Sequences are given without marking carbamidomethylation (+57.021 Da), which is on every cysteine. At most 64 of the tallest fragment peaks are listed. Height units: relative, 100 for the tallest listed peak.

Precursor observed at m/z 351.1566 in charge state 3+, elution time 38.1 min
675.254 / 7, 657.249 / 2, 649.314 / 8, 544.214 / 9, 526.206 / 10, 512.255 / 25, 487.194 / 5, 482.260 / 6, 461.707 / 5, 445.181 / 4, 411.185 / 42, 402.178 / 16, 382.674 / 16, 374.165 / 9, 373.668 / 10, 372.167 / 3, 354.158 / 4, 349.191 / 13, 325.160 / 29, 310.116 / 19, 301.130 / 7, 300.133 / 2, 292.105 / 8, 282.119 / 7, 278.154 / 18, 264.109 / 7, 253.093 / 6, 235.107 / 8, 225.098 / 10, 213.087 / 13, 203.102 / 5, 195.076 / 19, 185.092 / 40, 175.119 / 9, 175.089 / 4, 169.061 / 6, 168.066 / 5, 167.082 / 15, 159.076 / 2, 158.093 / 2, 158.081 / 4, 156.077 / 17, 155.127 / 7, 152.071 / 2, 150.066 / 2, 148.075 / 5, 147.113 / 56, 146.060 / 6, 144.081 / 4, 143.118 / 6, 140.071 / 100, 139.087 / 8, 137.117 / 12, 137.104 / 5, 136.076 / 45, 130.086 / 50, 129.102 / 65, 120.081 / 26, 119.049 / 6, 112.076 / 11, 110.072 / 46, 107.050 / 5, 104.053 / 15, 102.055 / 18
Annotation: 102.055 a1, 104.053 imm. M, 110.072 imm. H, 129.102 y1-H2O, 130.086 y1-NH3, 136.076 imm. Y, 147.113 y1, 159.076 internal TG, 203.102 a2, 213.087 b2-H2O, 225.098 internal N[Deamidated]H-CO, 235.107 internal YA, 253.093 internal N[Deamidated]H, 278.154 y2, 301.130 internal HY, 310.116 internal GN[Deamidated]H, 325.160 y5^2, 349.191 y3, 372.167 internal HYA, 374.165 y6-NH3^2, 382.674 y6^2, 411.185 y7^2, 461.707 y8^2, 487.194 internal N[Deamidated]HYA, 512.255 y4, 649.314 y5
ID: ETGN[Deamidated]HYAMK (confident)
PTMs: deamidation on N4; Cleavages seen: 8 of 8; Taxon: Homo sapiens; Measured neutral mass: 1050.448 Da; Order not fixed by the main ion series: none

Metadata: The sample was sourced from Homo sapiens. Experimental condition: material: formalin-fixed paraffin-embedded tumor tissue; clinical group: diffuse large B-cell lymphoma; mixed: patient tumor and super-SILAC cell line standard; extract: tryptic peptides, strong anion exchange fractionation. Cleaved with trypsin. Fragmentation: HCD.